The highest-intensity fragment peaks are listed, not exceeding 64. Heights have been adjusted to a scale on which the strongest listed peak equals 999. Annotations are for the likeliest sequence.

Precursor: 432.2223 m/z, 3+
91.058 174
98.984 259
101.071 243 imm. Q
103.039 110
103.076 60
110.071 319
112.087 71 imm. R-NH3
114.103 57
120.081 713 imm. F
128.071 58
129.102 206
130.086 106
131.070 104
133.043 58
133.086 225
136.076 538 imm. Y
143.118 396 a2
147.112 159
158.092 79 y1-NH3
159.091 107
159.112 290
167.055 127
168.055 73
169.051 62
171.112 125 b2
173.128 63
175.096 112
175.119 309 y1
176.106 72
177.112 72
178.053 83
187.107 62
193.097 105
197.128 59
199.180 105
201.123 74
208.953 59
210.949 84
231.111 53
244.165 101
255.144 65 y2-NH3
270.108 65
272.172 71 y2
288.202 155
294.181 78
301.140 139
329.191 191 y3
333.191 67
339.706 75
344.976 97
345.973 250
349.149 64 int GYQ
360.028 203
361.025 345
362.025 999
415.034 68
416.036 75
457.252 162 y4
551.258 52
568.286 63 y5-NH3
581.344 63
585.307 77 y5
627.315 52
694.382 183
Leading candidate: LGYQFTQQGPR
P(correct): 99%
Modifications: none | Molecular formula: C58H87N17O17 | Monoisotopic mass: 1293.6466 Da | Intensity explained: 32% | Organism: Rattus norvegicus | Observed mass: 1293.645 Da | Order not shown by the fragments: L1-G2, Y3-T6

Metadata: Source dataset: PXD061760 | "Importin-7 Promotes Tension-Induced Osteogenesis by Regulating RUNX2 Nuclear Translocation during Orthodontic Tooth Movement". The sample derives from Rattus norvegicus. Recorded for this sample: material: bone marrow mesenchymal stem cells (lysate); pull-down: IgG control; extract: immunoprecipitate. Digestion: trypsin. The spectra were recorded on Q Exactive. Processing: isotope clusters collapsed and converted to charge 1; other peaks left as measured.